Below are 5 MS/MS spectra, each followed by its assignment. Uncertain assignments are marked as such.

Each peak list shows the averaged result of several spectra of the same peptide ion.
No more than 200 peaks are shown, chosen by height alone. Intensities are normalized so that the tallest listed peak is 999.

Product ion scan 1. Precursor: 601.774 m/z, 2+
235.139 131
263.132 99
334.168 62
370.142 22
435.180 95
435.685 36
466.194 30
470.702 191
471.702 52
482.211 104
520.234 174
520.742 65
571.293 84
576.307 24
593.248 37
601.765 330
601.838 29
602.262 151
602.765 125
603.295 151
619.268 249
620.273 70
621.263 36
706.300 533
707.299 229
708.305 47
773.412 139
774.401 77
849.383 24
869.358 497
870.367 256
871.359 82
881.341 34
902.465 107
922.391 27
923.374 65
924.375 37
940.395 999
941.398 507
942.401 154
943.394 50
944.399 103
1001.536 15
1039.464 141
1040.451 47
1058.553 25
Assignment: YVAYSHC[Carbamidomethyl]FR
Estimated confidence: very strong, 99%
Next best: none close
Peak labels:
ion	m/z
a2	235.14
b2	263.13
b3	334.17
y6(2+)	435.18
y6(2+) isotope	435.69
y7(2+)	470.70
y3	482.21
y8(2+)	520.23
y8(2+) isotope	520.74
p-17(2+)	593.25
p(2+)	601.77
p(2+) isotope	602.26
p(2+) 2nd isotope	602.77
y4	619.27
y4 isotope	620.27
y5	706.30
y5 isotope	707.30
y5 2nd isotope	708.31
y6	869.36
y6 isotope	870.37
y6 2nd isotope	871.36
b7	881.34
y7-18	922.39
y7-17	923.37
y7-17 isotope	924.38
y7	940.40
y7 isotope	941.40
y7 2nd isotope	942.40
y7 3rd isotope	943.39
y8	1039.46
y8 isotope	1040.45

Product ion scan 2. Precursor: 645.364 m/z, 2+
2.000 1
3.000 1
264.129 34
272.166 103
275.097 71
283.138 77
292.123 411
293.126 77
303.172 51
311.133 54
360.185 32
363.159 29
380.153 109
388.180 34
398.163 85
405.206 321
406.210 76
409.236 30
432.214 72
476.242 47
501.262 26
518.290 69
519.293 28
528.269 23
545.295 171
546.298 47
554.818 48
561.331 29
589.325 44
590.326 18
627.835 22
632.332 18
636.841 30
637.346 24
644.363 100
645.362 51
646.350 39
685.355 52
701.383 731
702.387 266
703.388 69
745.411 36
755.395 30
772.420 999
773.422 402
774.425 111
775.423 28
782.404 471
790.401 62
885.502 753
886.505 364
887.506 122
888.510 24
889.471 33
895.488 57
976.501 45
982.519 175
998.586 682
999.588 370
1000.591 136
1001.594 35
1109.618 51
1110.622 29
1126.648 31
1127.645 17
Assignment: YQLLAGVIEQR
Estimated confidence: very strong, 99%
Next best: none close
Peak labels:
ion	m/z
a2	264.13
b2-17	275.10
b2	292.12
b2 isotope	293.13
y2	303.17
b3-17	388.18
b3	405.21
b3 isotope	406.21
y3	432.21
b4-17	501.26
b4	518.29
b4 isotope	519.29
y4-17	528.27
y4	545.30
y4 isotope	546.30
y10-18(2+)	554.82
a5	561.33
b5	589.33
b5 isotope	590.33
p-17(2+)	636.84
p-17(2+) isotope	637.35
p(2+)	645.36
y6	701.38
y6 isotope	702.39
y6 2nd isotope	703.39
b7	745.41
y7-17	755.40
y7	772.42
y7 isotope	773.42
y7 2nd isotope	774.43
y7 3rd isotope	775.42
y8	885.50
y8 isotope	886.51
y8 2nd isotope	887.51
y8 3rd isotope	888.51
y9	998.59
y9 isotope	999.59
y9 2nd isotope	1000.59
y9 3rd isotope	1001.59
y10-17	1109.62
y10-17 isotope	1110.62
y10	1126.65
y10 isotope	1127.65

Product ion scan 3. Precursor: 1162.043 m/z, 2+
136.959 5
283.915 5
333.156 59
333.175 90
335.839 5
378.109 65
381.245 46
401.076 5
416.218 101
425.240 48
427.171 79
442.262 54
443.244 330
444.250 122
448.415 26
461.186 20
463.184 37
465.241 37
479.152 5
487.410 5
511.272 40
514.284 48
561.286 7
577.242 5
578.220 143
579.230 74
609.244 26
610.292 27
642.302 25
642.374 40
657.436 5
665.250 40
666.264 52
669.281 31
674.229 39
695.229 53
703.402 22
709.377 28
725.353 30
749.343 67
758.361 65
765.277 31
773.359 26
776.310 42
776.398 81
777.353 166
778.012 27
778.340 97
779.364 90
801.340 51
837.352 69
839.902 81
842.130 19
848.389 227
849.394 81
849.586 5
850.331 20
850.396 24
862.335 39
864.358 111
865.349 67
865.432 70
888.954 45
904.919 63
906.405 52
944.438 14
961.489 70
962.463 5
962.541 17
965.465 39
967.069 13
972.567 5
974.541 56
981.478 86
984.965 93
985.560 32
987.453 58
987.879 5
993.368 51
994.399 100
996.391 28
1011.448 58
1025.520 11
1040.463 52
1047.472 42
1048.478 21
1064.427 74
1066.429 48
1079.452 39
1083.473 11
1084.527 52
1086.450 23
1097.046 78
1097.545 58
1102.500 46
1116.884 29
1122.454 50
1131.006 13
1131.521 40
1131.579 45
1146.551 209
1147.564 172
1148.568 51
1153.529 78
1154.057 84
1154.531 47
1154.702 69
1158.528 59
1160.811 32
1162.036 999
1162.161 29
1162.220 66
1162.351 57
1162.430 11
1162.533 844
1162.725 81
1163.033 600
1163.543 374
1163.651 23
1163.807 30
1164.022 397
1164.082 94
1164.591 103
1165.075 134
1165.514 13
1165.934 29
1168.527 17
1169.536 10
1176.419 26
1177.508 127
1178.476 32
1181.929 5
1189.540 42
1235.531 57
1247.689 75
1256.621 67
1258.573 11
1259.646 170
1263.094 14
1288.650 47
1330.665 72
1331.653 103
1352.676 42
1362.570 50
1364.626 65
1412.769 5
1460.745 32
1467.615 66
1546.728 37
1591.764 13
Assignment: VMAM[Oxidation]ESQAEALGQLATDDLEGK
Estimated confidence: moderate, 80%
Next best: VM[Oxidation]AMESQAEALGQLATDDLEGK [very weak, 15%]
Peak labels under the best match:
ion	m/z
y3	333.18
internal MAM[Oxidation]E	479.15
y5	561.29
b5	578.22
b5 isotope	579.23
b6	665.25
b7-17	776.31
y7	777.35
y8	848.39
y8 isotope	849.39
y8 2nd isotope	850.40
b8	864.36
b8 isotope	865.35
y9-17	944.44
y9	961.49
b9	993.37
y19(2+)	1011.45
b10	1064.43
y11	1146.55
y11 isotope	1147.56
y11 2nd isotope	1148.57
p-17(2+)	1153.53
p(2+)	1162.04
b11	1177.51
y12	1259.65
y13	1330.67
y13 isotope	1331.65
b13	1362.57
b15	1546.73

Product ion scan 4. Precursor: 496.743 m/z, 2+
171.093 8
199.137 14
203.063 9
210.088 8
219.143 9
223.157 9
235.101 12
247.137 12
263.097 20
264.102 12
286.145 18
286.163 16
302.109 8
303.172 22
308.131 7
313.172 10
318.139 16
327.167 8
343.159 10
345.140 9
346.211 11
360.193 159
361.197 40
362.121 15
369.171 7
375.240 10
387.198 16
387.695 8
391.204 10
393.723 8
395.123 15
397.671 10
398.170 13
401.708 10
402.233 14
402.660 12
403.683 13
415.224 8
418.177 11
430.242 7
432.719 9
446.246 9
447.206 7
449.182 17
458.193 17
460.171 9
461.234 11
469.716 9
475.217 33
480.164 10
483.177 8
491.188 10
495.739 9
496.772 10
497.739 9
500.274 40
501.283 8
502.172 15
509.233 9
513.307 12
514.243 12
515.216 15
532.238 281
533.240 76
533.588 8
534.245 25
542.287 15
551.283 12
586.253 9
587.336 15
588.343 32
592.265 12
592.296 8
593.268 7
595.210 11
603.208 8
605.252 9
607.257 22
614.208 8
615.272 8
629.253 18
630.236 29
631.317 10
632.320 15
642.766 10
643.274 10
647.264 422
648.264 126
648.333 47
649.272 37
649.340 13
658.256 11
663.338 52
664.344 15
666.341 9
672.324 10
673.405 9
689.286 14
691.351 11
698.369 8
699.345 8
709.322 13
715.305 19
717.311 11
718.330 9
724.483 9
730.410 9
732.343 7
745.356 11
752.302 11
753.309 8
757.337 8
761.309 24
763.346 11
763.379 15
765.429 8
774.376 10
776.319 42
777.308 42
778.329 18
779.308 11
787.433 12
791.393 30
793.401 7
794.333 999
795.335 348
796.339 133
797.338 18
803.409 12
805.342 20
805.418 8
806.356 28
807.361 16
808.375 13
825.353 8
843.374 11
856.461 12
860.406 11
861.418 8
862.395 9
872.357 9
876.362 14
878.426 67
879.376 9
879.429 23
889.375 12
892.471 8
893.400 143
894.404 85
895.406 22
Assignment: VVFDGDGQR
Estimated confidence: very strong, 99%
Next best: none close
Peak labels:
ion	m/z
b2	199.14
internal VF-28	219.14
internal FD-28	235.10
internal VF	247.14
internal FD	263.10
y2-17	286.15
y2	303.17
b3	346.21
y3	360.19
y3 isotope	361.20
y7(2+)	397.67
y8(2+)	447.21
y4-17	458.19
b4	461.23
y4	475.22
y5-17	515.22
y5	532.24
y5 isotope	533.24
y5 2nd isotope	534.25
b6-18	615.27
y6-18	629.25
y6-17	630.24
y6	647.26
y6 isotope	648.26
y6 2nd isotope	649.27
y7-18	776.32
y7-17	777.31
y7	794.33
y7 isotope	795.34
y7 2nd isotope	796.34
y7 3rd isotope	797.34
y8-17	876.36
y8	893.40
y8 isotope	894.40
y8 2nd isotope	895.41

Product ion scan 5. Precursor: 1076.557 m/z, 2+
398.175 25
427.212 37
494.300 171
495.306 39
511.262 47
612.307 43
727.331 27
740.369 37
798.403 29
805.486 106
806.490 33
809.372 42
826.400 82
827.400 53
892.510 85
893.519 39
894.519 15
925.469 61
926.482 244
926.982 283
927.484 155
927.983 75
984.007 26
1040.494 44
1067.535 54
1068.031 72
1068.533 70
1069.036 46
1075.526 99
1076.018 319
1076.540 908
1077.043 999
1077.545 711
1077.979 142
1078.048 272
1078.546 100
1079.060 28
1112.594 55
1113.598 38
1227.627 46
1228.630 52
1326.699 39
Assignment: WNPLTDVVDGYSPTLPHLK
Estimated confidence: very strong, 99%
Next best: none close
Peak labels:
ion	m/z
b3	398.18
internal PLTD	427.21
y4	494.30
y4 isotope	495.31
b4	511.26
b5	612.31
b6	727.33
a7	798.40
y7	805.49
y7 isotope	806.49
b7-17	809.37
b7	826.40
b7 isotope	827.40
y8	892.51
y8 isotope	893.52
y8 2nd isotope	894.52
b8	925.47
y17(2+)	926.48
y17(2+) isotope	926.98
y17(2+) 2nd isotope	927.48
y17(2+) 3rd isotope	927.98
b9	1040.49
p-18(2+)	1067.54
p-18(2+) isotope	1068.03
p-18(2+) 2nd isotope	1068.53
p-18(2+) 3rd isotope	1069.04
p(2+)	1076.54
p(2+) isotope	1077.04
p(2+) 2nd isotope	1077.55
p(2+) 3rd isotope	1078.05
y10	1112.59
y10 isotope	1113.60
y11	1227.63
y11 isotope	1228.63
y12	1326.70

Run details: Species of origin: Zea mays. Precursor fragmentation: CID.